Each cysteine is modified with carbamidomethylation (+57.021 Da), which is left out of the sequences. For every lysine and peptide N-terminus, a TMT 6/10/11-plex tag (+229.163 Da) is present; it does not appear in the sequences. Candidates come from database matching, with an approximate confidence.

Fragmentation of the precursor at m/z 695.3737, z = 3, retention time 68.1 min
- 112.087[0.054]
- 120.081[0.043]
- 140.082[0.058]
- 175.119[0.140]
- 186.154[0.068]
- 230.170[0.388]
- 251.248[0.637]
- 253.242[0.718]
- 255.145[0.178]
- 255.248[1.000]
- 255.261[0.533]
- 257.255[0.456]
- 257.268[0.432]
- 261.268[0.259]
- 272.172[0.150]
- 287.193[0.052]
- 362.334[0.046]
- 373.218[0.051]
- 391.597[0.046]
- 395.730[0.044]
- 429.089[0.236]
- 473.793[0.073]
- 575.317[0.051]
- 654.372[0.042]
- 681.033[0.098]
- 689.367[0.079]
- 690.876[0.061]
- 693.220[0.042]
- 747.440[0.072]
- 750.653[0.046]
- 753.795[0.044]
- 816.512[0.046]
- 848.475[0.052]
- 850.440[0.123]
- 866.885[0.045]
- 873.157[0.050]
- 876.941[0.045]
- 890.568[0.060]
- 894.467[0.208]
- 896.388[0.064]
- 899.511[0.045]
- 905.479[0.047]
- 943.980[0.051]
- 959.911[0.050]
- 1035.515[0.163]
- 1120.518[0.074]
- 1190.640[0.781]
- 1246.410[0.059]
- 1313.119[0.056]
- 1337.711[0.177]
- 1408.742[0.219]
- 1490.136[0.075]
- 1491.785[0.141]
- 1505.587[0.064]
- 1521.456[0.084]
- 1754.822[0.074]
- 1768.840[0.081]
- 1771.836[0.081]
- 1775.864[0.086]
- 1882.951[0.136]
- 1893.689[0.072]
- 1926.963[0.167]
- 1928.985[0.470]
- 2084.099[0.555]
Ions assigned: 175.119 y1 +R, 272.172 y2 +P, 373.218 y3 +T, 575.317 y5 +TT, 894.467 y8 +FAT, 287.193 b1 +G, 473.793 b6 2+, 1190.640 b8 +ED, 1337.711 b9 +F, 1408.742 b10 +A, 255.145 y2-NH3, 1120.518 y10-H2O, 1491.785 b11-H2O, 689.367 p-H2O 3+, 2084.099 p, 112.087 R-NH3 immonium, 120.081 F immonium, 230.170 intact tag
Leading candidate: GSAGSKEDFATTTTPR, 99%
Calculated mass: 2083.0951 Da | Bond coverage: 9 of 15 | Protein match: Desmoglein-2-like (DSG2, A0A3Q2EIL3) | Measured neutral mass: 2083.099 Da | Order not shown by the fragments: S2-K6, E7-D8

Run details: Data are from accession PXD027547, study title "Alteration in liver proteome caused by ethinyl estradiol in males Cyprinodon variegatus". The sample was sourced from Cyprinodon variegatus. The proteins had been digested by trypsin. Measured on LTQ Orbitrap Elite.